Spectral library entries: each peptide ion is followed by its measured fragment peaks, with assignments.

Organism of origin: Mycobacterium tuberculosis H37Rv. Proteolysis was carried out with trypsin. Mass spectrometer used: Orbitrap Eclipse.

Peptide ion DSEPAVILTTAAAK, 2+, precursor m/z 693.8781
120.081	7	?
136.075	7	?
141.103	14	internal-PA-CO
169.097	41	internal-PA
175.072	10	a2
175.119	13	?
181.650	9	?
181.669	11	?
185.056	19	b2-H2O
199.072	14	?
203.066	12	b2
268.167	44	internal-PAV
289.187	8	y3
314.100	27	b3-H2O
330.193	37	?
351.206	8	?
353.255	6	?
360.226	7	y4
379.200	7	?
381.254	16	internal-PAVI
383.197	6	?
457.258	11	?
461.277	14	y5
494.338	8	internal-PAVIL
500.203	8	b5
528.330	59	y11 2+
562.324	40	y6
581.268	6	b6-H2O
599.277	7	b6
675.409	75	y7
785.466	6	?
788.496	100	y8
887.564	57	y9
958.602	35	y10
997.573	7	?
1002.524	6	?
1022.441	8	?
1023.436	25	?
1024.425	7	?
1055.657	93	y11
Posterior probability: 0.99